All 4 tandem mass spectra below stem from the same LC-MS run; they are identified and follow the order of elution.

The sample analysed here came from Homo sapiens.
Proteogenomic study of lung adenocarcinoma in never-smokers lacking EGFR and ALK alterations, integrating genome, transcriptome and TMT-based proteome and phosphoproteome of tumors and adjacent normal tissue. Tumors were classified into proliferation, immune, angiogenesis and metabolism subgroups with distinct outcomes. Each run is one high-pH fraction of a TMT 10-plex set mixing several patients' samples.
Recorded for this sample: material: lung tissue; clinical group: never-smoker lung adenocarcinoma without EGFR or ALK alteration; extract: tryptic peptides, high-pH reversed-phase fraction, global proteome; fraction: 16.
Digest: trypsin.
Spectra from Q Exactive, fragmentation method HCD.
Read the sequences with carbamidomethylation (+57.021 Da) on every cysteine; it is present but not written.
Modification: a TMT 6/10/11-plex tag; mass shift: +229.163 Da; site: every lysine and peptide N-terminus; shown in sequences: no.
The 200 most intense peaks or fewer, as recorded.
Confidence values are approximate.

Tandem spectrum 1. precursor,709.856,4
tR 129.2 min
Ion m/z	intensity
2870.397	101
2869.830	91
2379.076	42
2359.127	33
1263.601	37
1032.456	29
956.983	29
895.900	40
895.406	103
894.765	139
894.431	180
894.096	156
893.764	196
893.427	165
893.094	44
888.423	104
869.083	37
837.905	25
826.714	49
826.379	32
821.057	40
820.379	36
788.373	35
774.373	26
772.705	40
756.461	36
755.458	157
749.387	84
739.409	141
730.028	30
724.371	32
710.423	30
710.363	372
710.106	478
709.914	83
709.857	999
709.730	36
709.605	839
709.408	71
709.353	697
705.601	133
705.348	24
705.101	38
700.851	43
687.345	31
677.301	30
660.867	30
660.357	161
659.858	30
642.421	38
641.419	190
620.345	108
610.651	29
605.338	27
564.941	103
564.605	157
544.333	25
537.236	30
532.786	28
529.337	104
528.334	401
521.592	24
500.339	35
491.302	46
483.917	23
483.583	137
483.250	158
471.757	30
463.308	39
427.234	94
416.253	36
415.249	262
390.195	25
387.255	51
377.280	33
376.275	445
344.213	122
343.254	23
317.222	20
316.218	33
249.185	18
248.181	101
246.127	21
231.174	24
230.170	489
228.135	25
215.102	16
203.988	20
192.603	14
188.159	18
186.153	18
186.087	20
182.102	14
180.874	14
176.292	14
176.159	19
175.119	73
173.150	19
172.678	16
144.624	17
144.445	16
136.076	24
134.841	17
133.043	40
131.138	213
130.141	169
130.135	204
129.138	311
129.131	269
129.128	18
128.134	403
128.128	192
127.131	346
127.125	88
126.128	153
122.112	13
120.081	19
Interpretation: NAIINCLDEDRQREEEEDK isolated at M+2 (firm, 99%)
Ions assigned: 126.128 reporter ion, 127.125 reporter ion, 127.131 reporter ion, 128.128 reporter ion, 128.134 reporter ion, 129.128 reporter ion, 129.131 reporter ion, 129.138 reporter ion, 130.135 reporter ion, 130.141 reporter ion, 131.138 reporter ion, 133.043 imm(C(cam)), 228.135 IN internal, 230.170 intact tag, 231.174 intact tag isotope, 316.218 a1, 344.213 b1, 376.275 y1, 377.280 y1 isotope, 387.255 a2, 415.249 b2, 416.253 b2 isotope, 483.250 y9^3+, 483.583 y9^3+ isotope, 483.917 y9^3+ 2nd isotope, 491.302 y2, 500.339 a3, 521.592 y10^3+, 528.334 b3, 529.337 b3 isotope, 564.605 y11^3+, 564.941 y11^3+ isotope, 620.345 y3, 641.419 b4, 642.421 b4 isotope, 705.101 p-NH3^4+, 705.348 p-NH3^4+ isotope, 705.601 p-NH3^4+ 2nd isotope, 709.353 p^4+, 709.605 p^4+ isotope, 709.857 p^4+ 2nd isotope, 710.106 p^4+ 3rd isotope, 724.371 y9^2+, 749.387 y4, 755.458 b5, 756.461 b5 isotope, 820.379 b18^3+, 895.406 y12-NH3^2+, 895.900 y12-NH3^2+ isotope

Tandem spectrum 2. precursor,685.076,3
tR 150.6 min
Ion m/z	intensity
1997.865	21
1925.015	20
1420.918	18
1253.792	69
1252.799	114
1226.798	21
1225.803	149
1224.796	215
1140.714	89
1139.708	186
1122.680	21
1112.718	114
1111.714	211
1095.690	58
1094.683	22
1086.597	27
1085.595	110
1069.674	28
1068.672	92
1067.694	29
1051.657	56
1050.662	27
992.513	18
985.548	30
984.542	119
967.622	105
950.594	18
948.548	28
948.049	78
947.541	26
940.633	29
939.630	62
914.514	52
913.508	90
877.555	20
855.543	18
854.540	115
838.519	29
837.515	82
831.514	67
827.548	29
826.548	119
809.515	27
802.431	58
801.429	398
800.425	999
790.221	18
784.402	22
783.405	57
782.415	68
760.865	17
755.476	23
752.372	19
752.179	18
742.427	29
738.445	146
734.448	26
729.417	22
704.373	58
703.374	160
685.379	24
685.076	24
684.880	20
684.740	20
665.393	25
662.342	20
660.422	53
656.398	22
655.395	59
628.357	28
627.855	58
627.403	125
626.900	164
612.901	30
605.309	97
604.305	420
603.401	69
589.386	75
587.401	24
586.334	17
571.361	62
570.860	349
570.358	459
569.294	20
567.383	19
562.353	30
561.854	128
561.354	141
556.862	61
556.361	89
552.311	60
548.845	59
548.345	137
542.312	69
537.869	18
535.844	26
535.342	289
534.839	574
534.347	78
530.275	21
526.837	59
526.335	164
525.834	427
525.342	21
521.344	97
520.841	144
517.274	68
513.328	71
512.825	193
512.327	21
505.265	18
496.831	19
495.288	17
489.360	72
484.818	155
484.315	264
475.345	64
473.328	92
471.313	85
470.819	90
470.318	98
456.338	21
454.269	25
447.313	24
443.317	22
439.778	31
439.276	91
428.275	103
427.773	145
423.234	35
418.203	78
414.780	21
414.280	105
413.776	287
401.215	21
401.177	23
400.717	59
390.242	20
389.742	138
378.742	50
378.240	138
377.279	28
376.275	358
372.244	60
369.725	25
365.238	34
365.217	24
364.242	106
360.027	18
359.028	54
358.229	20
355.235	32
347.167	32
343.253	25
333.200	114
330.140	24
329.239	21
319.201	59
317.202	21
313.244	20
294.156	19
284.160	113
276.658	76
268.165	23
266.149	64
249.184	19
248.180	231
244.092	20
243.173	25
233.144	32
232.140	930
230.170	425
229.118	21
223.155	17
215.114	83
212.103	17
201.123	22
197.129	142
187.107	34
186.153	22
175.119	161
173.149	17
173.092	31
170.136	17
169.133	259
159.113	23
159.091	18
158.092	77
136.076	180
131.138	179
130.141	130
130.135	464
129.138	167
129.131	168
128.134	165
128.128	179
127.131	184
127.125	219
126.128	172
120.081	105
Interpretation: VRVNGVLTALPVSVADGR isolated at M+1 (firm, 99%)
Ions assigned: 126.128 reporter ion, 127.125 reporter ion, 127.131 reporter ion, 128.128 reporter ion, 128.134 reporter ion, 129.131 reporter ion, 129.138 reporter ion, 130.135 reporter ion, 130.141 reporter ion, 131.138 reporter ion, 158.092 y1-NH3, 159.113 VS-CO internal, 169.133 PV-CO internal, 170.136 PV-CO internal isotope, 173.092 TA internal, 175.119 y1, 187.107 VS internal, 197.129 PV internal, 215.114 y2-NH3, 230.170 intact tag, 232.140 y2, 233.144 y2 isotope, 243.173 b2^2+, 244.092 ADG internal, 266.149 PVS-H2O internal, 284.160 PVS internal, 329.239 b1, 330.140 y3-NH3, 347.167 y3, 369.725 b5-NH3^2+, 378.240 b5^2+, 378.742 b5^2+ isotope, 400.717 y8^2+, 401.177 y4-NH3, 401.215 y8^2+ isotope, 418.203 y4, 427.773 b6^2+, 428.275 b6^2+ isotope, 454.269 PVSVA internal, 484.315 b7^2+, 484.818 b7^2+ isotope, 517.274 y5, 525.834 b8-H2O^2+, 526.335 b8-H2O^2+ isotope, 526.837 b8-H2O^2+ 2nd isotope, 534.839 b8^2+, 535.342 b8^2+ isotope, 535.844 b8^2+ 2nd isotope, 561.354 b9-H2O^2+, 561.854 b9-H2O^2+ isotope, 562.353 b9-H2O^2+ 2nd isotope, 567.383 b3-NH3, 569.294 PVSVAD internal, 570.358 b9^2+, 570.860 b9^2+ isotope, 571.361 b9^2+ 2nd isotope, 604.305 y6, 605.309 y6 isotope, 626.900 b10^2+, 627.403 b10^2+ isotope, 684.740 p^3+, 685.076 p^3+ isotope, 703.374 y7, 704.373 y7 isotope, 738.445 b5-NH3, 755.476 b5, 782.415 y8-H2O, 783.405 y8-NH3, 784.402 y8-NH3 isotope, 800.425 y8, 801.429 y8 isotope, 802.431 y8 2nd isotope, 826.548 a6, 827.548 a6 isotope, 837.515 b6-NH3, 838.519 b6-NH3 isotope, 854.540 b6, 855.543 b6 isotope, 913.508 y9, 914.514 y9 isotope, 939.630 a7, 940.633 a7 isotope, 950.594 b7-NH3, 967.622 b7, 984.542 y10, 985.548 y10 isotope, 1050.662 b8-H2O, 1051.657 b8-H2O isotope, 1068.672 b8, 1069.674 b8 isotope, 1085.595 y11, 1086.597 y11 isotope, 1111.714 a9, 1112.718 a9 isotope, 1122.680 b9-NH3, 1139.708 b9, 1140.714 b9 isotope, 1224.796 a10, 1225.803 a10 isotope, 1226.798 a10 2nd isotope, 1252.799 b10, 1253.792 b10 isotope

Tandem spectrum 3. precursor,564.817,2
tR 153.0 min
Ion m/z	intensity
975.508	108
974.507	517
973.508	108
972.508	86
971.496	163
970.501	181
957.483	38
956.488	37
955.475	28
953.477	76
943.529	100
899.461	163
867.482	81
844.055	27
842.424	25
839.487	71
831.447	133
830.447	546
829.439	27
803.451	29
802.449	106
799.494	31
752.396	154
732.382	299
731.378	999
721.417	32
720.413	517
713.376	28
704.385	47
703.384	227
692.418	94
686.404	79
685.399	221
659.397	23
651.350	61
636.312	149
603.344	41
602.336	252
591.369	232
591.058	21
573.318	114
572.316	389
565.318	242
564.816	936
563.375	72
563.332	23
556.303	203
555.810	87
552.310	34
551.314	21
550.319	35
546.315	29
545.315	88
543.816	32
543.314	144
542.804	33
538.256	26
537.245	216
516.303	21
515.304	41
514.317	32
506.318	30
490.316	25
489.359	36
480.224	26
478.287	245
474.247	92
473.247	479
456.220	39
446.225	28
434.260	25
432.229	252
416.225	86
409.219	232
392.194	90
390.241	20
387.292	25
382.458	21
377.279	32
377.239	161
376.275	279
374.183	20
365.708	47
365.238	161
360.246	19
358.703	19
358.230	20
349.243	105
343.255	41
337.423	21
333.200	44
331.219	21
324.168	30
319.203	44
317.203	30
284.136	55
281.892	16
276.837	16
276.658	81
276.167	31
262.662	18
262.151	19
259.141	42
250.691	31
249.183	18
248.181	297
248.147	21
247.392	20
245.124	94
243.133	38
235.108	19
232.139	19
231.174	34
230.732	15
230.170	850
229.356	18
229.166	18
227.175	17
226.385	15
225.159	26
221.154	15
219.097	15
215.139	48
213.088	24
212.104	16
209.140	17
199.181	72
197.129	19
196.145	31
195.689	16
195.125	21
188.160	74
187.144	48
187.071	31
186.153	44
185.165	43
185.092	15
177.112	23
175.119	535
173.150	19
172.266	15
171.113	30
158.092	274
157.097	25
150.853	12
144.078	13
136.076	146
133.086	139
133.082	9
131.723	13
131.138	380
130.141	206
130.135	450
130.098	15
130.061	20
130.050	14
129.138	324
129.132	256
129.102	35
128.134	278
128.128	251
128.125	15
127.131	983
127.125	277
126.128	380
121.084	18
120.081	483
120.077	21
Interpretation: FTLEFSR (firm, 99%)
Ions assigned: 120.081 imm(F), 121.084 imm(F) isotope, 126.128 reporter ion, 127.125 reporter ion, 127.131 reporter ion, 128.125 reporter ion, 128.128 reporter ion, 128.134 reporter ion, 129.132 reporter ion, 129.138 reporter ion, 130.135 reporter ion, 130.141 reporter ion, 131.138 reporter ion, 158.092 y1-NH3, 175.119 y1, 230.170 intact tag, 231.174 intact tag isotope, 245.124 y2-NH3, 262.151 y2, 349.243 a1, 377.239 b1, 392.194 y3-NH3, 409.219 y3, 478.287 b2, 538.256 y4, 555.810 p-H2O^2+, 556.303 p-NH3^2+, 564.816 p^2+, 565.318 p^2+ isotope, 591.369 b3, 651.350 y5, 692.418 a4, 720.413 b4, 721.417 b4 isotope, 752.396 y6, 839.487 a5, 867.482 b5

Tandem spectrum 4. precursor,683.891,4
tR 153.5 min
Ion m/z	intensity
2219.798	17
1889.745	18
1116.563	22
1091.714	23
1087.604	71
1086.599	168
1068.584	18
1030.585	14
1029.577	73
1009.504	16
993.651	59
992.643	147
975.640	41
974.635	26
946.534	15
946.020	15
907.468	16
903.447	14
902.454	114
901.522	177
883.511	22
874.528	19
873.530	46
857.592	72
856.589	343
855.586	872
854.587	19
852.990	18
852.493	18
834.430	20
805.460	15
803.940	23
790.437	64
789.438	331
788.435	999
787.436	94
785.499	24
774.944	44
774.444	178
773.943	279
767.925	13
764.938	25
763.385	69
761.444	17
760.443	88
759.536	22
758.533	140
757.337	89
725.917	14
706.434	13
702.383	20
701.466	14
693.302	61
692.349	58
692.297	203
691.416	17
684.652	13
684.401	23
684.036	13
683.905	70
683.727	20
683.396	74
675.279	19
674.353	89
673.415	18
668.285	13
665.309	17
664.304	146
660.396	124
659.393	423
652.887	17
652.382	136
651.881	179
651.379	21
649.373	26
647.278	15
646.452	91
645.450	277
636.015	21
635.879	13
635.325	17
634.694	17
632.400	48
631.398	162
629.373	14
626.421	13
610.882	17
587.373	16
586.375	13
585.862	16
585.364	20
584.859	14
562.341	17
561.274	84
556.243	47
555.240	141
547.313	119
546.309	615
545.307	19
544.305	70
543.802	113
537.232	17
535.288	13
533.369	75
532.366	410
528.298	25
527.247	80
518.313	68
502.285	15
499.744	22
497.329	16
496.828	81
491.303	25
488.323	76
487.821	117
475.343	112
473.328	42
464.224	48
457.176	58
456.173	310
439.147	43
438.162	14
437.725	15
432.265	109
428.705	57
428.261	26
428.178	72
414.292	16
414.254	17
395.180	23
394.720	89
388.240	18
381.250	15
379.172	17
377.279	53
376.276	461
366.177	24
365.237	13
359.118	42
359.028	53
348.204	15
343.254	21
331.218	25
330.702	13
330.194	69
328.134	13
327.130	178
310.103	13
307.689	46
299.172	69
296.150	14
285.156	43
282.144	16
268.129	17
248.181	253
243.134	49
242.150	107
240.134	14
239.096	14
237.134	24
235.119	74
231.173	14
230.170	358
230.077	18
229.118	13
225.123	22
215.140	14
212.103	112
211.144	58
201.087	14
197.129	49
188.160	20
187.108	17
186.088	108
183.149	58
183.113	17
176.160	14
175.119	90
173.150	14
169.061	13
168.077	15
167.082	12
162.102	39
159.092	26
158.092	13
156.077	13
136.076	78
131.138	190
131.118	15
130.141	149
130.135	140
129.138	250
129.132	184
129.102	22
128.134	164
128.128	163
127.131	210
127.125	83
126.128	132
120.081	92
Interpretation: TTNIELQGVPNDEVHPLLGVK isolated at M+1 (firm, 99%)
Ions assigned: 126.128 reporter ion, 127.125 reporter ion, 127.131 reporter ion, 128.128 reporter ion, 128.134 reporter ion, 129.132 reporter ion, 129.138 reporter ion, 130.135 reporter ion, 130.141 reporter ion, 131.138 reporter ion, 158.092 QG-CO internal, 183.149 PL-CO internal, 186.088 QG internal, 197.129 VP internal, 211.144 PL internal, 212.103 PN internal, 215.140 IE-CO internal, 225.123 IE-H2O internal, 229.118 EV internal, 230.077 ND internal, 230.170 intact tag, 231.173 intact tag isotope, 235.119 HP internal, 237.134 VH internal, 242.150 LQ internal, 243.134 IE internal, 285.156 QGV internal, 299.172 LQG internal, 327.130 PND internal, 328.134 PND internal isotope, 331.218 b1, 348.204 HPL internal, 359.118 NDE internal, 366.177 EVH internal, 376.276 y1, 377.279 y1 isotope, 381.250 PLLG internal, 414.254 b2-H2O, 432.265 b2, 456.173 PNDE internal, 457.176 PNDE internal isotope, 475.343 y2, 496.828 y7^2+, 497.329 y7^2+ isotope, 518.313 a3, 528.298 b3-H2O, 532.366 y3, 533.369 y3 isotope, 546.309 b3, 547.313 y18^4+, 555.240 PNDEV internal, 556.243 PNDEV internal isotope, 610.882 y9^2+, 631.398 a4, 632.400 a4 isotope, 645.450 y4, 646.452 y4 isotope, 659.393 b4, 660.396 b4 isotope, 692.297 PNDEVH internal, 693.302 PNDEVH internal isotope, 758.533 y5, 759.536 y5 isotope, 760.443 a5, 761.444 a5 isotope, 764.938 y12-H2O^2+, 773.943 y12^2+, 774.444 y12^2+ isotope, 774.944 y12^2+ 2nd isotope, 788.435 b5, 789.438 b5 isotope, 790.437 b5 2nd isotope, 855.586 y6, 856.589 y6 isotope, 857.592 y6 2nd isotope, 873.530 a6, 874.528 a6 isotope, 883.511 b6-H2O, 901.522 b6, 992.643 y7, 993.651 y7 isotope, 1029.577 b7, 1030.585 b7 isotope, 1068.584 b8-H2O, 1086.599 b8, 1087.604 b8 isotope, 1091.714 y8